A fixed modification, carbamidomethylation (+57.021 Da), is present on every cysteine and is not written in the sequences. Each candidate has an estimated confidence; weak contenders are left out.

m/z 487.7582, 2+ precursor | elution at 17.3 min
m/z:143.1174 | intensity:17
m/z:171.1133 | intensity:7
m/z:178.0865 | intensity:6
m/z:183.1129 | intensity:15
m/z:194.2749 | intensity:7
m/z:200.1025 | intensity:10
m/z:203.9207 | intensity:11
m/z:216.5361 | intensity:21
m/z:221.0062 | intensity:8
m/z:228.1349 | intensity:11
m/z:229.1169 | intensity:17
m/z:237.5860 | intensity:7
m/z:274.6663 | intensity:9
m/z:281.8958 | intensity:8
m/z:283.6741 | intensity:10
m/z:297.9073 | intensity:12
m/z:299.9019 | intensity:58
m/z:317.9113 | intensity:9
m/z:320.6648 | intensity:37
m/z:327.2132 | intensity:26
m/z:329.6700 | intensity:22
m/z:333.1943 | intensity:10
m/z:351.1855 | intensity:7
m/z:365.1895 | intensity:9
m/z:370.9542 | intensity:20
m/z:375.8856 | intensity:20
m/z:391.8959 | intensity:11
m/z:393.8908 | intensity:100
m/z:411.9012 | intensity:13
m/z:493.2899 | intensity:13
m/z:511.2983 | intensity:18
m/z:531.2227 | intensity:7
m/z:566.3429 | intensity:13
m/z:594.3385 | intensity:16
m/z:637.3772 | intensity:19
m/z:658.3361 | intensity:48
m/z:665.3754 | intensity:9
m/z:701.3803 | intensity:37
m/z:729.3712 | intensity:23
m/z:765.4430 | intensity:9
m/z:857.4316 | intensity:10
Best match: VARPSM(ox)AQV
Confidence in the match: 0.99
Formula: C40H71N13O13S | Calculated monoisotopic mass: 973.5015 Da | Backbone bonds with an ion: 6 of 8 | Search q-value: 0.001 | Protein match: MARVEL domain-containing protein (KXV57_003176, A0A229WBG5) | Location: 167-175 | Taxon: Aspergillus fumigatus | Measured neutral mass: 973.502 Da
Assignments: 658.3361: b6; 320.6648: b6-H2O++; 701.3803: a7; 327.2132: b3; 729.3712: b7; 329.6700: b6++; 511.2983: b5; 229.1169: y2-NH3; 143.1174: a2; 594.3385: b6-CH4SO; 493.2899: b5-H2O; 228.1349: y2-H2O; 857.4316: b8; 365.1895: b7++; 665.3754: b7-CH4SO; 171.1133: b2; 531.2227: internal-PSM(ox)AQ

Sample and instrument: The sample under study is from Aspergillus fumigatus CEA10. Sample conditions: strain: CEA10; extract: SDS buffer extract. Peptides were generated by digestion with trypsin. Instrument used: Q Exactive HF.